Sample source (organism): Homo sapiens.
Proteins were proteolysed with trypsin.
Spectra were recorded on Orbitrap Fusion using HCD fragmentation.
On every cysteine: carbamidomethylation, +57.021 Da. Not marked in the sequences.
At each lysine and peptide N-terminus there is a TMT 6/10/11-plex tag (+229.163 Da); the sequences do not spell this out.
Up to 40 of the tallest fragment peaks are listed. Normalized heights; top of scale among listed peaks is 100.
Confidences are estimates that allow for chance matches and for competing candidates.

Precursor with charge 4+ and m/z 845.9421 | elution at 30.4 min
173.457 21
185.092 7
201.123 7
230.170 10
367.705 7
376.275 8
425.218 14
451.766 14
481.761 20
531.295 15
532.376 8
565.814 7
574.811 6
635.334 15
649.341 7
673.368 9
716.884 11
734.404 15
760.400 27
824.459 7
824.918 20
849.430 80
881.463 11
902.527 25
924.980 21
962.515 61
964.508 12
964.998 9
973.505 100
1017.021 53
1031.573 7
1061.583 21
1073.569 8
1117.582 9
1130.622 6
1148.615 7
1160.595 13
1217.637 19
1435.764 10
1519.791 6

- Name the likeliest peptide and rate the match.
  * QNYVDLVSSLSPSLESSSQVEPGTDRK - 99%

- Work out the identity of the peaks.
  185.092: internal SP; 201.123: internal SL; 230.170: cleaved tag; 376.275: y1; 451.766: y6^2; 532.376: y2; 635.334: b3; 649.341: y16^3; 673.368: y10^2; 716.884: y11^2; 734.404: b4; 760.400: y12^2; 824.918: y13^2; 849.430: b5; 881.463: y14^2; 902.527: y6; 924.980: y15^2; 962.515: b6; 964.508: y16-H2O^2; 964.998: y16-NH3^2; 973.505: y16^2; 1017.021: y17^2; 1031.573: y7; 1061.583: b7; 1073.569: y18^2; 1148.615: b8; 1160.595: y20^2; 1217.637: b9-H2O; 1435.764: b11; 1519.791: y12

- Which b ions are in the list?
  b3, b4, b5, b6, b7, b8 and b11.